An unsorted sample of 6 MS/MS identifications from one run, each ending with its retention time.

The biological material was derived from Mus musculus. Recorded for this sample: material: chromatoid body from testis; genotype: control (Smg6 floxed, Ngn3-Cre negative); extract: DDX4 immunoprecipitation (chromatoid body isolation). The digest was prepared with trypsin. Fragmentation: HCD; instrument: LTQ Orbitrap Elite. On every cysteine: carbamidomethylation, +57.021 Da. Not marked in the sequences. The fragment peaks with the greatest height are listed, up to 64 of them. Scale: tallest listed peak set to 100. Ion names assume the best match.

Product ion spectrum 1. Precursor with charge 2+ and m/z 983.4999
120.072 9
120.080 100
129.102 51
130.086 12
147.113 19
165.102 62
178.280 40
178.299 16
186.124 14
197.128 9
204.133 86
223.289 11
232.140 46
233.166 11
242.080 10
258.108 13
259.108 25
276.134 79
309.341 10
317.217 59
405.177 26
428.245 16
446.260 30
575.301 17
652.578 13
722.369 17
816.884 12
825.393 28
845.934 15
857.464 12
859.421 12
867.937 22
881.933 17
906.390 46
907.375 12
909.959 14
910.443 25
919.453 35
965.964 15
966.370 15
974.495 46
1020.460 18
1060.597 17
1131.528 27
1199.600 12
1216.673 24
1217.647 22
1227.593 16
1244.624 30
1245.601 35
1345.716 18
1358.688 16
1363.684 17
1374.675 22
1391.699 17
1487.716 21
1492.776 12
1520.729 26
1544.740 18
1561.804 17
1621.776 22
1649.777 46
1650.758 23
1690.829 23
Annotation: y1+ +K = 147.113, y2+ +G = 204.133, y3+ +L = 317.217, y4+ +E = 446.260, y5+ +E = 575.301, y6+ +F = 722.369, y9+ +PKL = 1060.597, y13+ = 1561.804, y14++ +E = 845.934, y15++ +Q = 909.959, b2+ +FQ = 276.134, b3+ +E = 405.177, b7+ = 906.390, b9+ +PK = 1131.528, b10+ +L = 1244.624, b11+ +F = 1391.699, b12+ +E = 1520.729, b13+ +E = 1649.777, b13++ = 825.393, b14++ +L = 881.933, b15++ +G = 910.443, y1-H2O+ = 129.102, y1-NH3+ = 130.086, y2-H2O+ = 186.124, y4-H2O+ = 428.245, b2-NH3+ = 259.108, b10-NH3+ = 1227.593, b11-NH3+ = 1374.675, b13-NH3++ = 816.884, a13+ = 1621.776, precursor-H2O++ = 974.495, int QE = 258.108, F immonium = 120.080
Peptide matches:
1. FQESEERPKLFEELGK 99%
RT (min): 18.5

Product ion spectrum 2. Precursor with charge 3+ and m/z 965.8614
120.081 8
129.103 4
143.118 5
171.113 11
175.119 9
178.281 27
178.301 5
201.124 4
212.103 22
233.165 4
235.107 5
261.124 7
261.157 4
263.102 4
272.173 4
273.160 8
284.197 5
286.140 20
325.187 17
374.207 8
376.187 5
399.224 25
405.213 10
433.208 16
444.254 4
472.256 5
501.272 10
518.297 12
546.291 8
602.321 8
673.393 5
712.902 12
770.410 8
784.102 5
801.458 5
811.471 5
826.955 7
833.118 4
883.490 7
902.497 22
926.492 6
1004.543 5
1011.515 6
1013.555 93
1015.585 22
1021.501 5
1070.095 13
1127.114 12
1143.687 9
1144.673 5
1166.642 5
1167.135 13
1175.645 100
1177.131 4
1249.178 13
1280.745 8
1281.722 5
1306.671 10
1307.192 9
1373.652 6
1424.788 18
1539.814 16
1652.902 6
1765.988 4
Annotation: y1+ +R = 175.119, y6+ = 673.393, y7+ +Q = 801.458, y8+ +T = 902.497, y9+ +I = 1015.585, y10+ +K = 1143.687, y11+ +H = 1280.745, y13+ +GS = 1424.788, y13++ = 712.902, y14+ +D = 1539.814, y14++ = 770.410, y15+ +I = 1652.902, y15++ = 826.955, y16+ +L = 1765.988, y16++ = 883.490, y18++ +PY = 1013.555, y19++ +L = 1070.095, y20++ +N = 1127.114, y21++ +P = 1175.645, y22++ +F = 1249.178, y23++ +D = 1306.671, b2+ +LG = 171.113, b3+ +L = 284.197, b4+ +D = 399.224, b5+ +F = 546.291, y18-H2O++ = 1004.543, y21-H2O++ = 1166.642, y21-NH3++ = 1167.135, a2+ = 143.118, a5+ = 518.297, int PN = 212.103, int DF-CO = 235.107, int PY = 261.124, int DF = 263.102, int GLD = 286.140, int PNL = 325.187, int LPY = 374.207, int LDF = 376.187, int GLDF = 433.208, int FPNL = 472.256, int PYLID = 602.321, F immonium = 120.081
Peptide matches:
1. LGLDFPNLPYLIDGSHKITQSNAILR 99%
RT (min): 30.8

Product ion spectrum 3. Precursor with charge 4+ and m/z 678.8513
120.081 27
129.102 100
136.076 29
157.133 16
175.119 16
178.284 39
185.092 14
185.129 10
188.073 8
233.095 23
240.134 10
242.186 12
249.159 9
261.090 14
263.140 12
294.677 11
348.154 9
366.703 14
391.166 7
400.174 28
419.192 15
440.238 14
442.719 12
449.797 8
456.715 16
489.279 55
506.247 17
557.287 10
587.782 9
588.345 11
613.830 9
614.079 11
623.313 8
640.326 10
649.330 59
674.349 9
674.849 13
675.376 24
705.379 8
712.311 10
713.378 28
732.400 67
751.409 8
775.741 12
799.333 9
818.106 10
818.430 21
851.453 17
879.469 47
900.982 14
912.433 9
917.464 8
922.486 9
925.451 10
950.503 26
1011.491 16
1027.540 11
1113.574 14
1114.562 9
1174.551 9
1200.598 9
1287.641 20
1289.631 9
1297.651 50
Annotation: y1+ +R = 175.119, y4+ +GKE = 489.279, y5+ +V = 588.345, y5++ = 294.677, y6+ +S = 675.376, y7+ +G = 732.400, y7++ = 366.703, y8+ +F = 879.469, y8++ = 440.238, y9+ +A = 950.503, y10+ +Y = 1113.574, y10++ = 557.287, y11+ +S = 1200.598, y12+ +P = 1297.651, y12++ = 649.330, y13++ +K = 713.378, y15++ +YL = 851.453, y16++ +V = 900.982, y22+++ = 818.106, y22++++ = 613.830, b2+ +ME = 261.090, b6+ = 712.311, b7+ +S = 799.333, b7++ = 400.174, b8+ +I = 912.433, b8++ = 456.715, b9+ +V = 1011.491, b9++ = 506.247, b10+ +Y = 1174.551, b10++ = 587.782, b11+ +L = 1287.641, b16++ = 917.464, y12-H2O++ = 640.326, b7-H2O++ = 391.166, a2+ = 233.095, precursor-H2O++++ = 674.349, int PS = 185.092, int LK = 242.186, int VY = 263.140, int PSY = 348.154, int PSYA = 419.192, F immonium = 120.081, Y immonium = 136.076, y22++++ 13C = 614.079
Peptide matches:
1. MEKGEHSIVYLKPSYAFGSVGKER 99%
RT (min): 16.9

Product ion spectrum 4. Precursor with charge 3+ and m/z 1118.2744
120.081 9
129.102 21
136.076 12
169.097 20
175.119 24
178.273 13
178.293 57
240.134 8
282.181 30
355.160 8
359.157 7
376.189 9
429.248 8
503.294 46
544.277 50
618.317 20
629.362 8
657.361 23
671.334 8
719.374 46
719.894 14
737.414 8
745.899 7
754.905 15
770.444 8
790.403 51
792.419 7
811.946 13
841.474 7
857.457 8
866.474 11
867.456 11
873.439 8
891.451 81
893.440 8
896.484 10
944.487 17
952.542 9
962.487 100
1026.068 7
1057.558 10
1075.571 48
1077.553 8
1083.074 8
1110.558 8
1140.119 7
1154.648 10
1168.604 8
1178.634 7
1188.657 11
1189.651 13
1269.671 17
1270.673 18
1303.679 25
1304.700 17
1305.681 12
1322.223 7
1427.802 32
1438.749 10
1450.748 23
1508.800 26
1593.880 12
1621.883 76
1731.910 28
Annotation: y1+ +R = 175.119, y4+ +SQI = 503.294, y5+ +D = 618.317, y6+ +T = 719.374, y7+ +A = 790.403, y8+ +T = 891.451, y9+ +A = 962.487, y10+ +L = 1075.571, y11+ +L = 1188.657, y12+ +D = 1303.679, y13+ +F = 1450.748, y16+ +PAL = 1731.910, y16++ = 866.474, b6+ = 671.334, b10+ = 1154.648, b11+ +D = 1269.671, b14+ +PAA = 1508.800, b14++ = 754.905, b15+ +L = 1621.883, b20++ = 1083.074, y8-H2O+ = 873.439, y9-H2O+ = 944.487, y10-H2O+ = 1057.558, y16-H2O++ = 857.457, b8-H2O+ = 867.456, b14-H2O++ = 745.899, int PA = 169.097, int PAA = 240.134, int ALP = 282.181, int DPAA = 355.160, int TEQ = 359.157, int LFD = 376.189, int PALF = 429.248, int PALFD = 544.277, int PALFDL = 657.361, F immonium = 120.081, y11+ 13C = 1189.651, b11+ 13C = 1270.673
Peptide matches:
1. ATEQLQTILRDPAALPALFDLLATATDSQIR 99%
RT (min): 37.8

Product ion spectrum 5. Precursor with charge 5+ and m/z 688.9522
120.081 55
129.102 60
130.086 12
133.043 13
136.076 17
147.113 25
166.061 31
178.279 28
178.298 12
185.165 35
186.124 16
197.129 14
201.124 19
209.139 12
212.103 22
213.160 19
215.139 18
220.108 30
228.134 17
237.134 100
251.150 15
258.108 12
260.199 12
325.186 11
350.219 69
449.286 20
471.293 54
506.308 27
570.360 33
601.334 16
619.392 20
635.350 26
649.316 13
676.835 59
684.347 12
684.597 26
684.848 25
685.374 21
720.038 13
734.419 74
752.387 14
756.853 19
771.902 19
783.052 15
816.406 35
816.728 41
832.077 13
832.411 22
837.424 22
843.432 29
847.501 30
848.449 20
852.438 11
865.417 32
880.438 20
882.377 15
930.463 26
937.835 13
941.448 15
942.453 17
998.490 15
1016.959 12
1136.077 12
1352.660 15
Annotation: y1+ +K = 147.113, y2+ +I = 260.199, y4+ +PN = 471.293, y5+ +V = 570.360, y8+ +NMD = 930.463, y12+ = 1352.660, y12++ = 676.835, y13++ +C = 756.853, y17++ = 1016.959, y22+++ = 865.417, y24+++ +DI = 941.448, b2+ +VH = 237.134, b3+ +L = 350.219, b4+ +V = 449.286, b5+ +G = 506.308, b6+ +I = 619.392, b7+ +D = 734.419, b8+ +I = 847.501, y1-H2O+ = 129.102, y1-NH3+ = 130.086, a2+ = 209.139, int LV-CO = 185.165, int GK = 186.124, int VP = 197.129, int PN = 212.103, int LV = 213.160, int NI = 228.134, int HL = 251.150, int PNI = 325.186, F immonium = 120.081, C(cam) immonium = 133.043, Y immonium = 136.076
Peptide matches:
1. VHLVGIDIFTGKKYEDICPSTHNMDVPNIK 99%
RT (min): 23.6

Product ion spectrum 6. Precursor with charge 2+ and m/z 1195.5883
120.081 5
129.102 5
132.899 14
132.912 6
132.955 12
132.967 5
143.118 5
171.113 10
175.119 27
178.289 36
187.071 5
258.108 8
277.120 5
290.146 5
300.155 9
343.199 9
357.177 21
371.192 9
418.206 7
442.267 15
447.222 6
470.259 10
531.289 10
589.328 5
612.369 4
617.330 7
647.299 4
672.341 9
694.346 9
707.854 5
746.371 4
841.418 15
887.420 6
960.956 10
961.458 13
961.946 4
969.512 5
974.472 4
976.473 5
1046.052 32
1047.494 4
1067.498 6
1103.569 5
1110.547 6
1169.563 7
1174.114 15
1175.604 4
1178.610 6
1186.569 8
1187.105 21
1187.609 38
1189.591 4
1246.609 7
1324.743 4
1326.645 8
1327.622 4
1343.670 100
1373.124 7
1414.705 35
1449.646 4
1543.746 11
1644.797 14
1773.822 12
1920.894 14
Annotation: y1+ +R = 175.119, y2+ +D = 290.146, y3+ +Q = 418.206, y4+ +L = 531.289, y5+ +Y = 694.346, y6+ +F = 841.418, y7+ +K = 969.512, y9+ +GY = 1189.591, y10+ +G = 1246.609, y11+ +P = 1343.670, y11++ = 672.341, y12+ +A = 1414.705, y12++ = 707.854, y13+ +E = 1543.746, y14+ +T = 1644.797, y15+ +E = 1773.822, y15++ = 887.420, y16+ +F = 1920.894, y16++ = 960.956, y19++ +EGI = 1110.547, b2+ +VA = 171.113, b3+ +E = 300.155, b4+ +G = 357.177, b5+ +I = 470.259, b6+ +F = 617.330, b7+ +E = 746.371, b9+ +TE = 976.473, b10+ +A = 1047.494, y11-NH3+ = 1326.645, a2+ = 143.118, a5+ = 442.267, precursor-H2O++ = 1186.569, int EG = 187.071, int AEG = 258.108, int AEGI = 371.192, int EGIF = 447.222, F immonium = 120.081, y16++ 13C = 961.458
Peptide matches:
1. VAEGIFETEAPGGYKFYLQDR 99%
RT (min): 24.7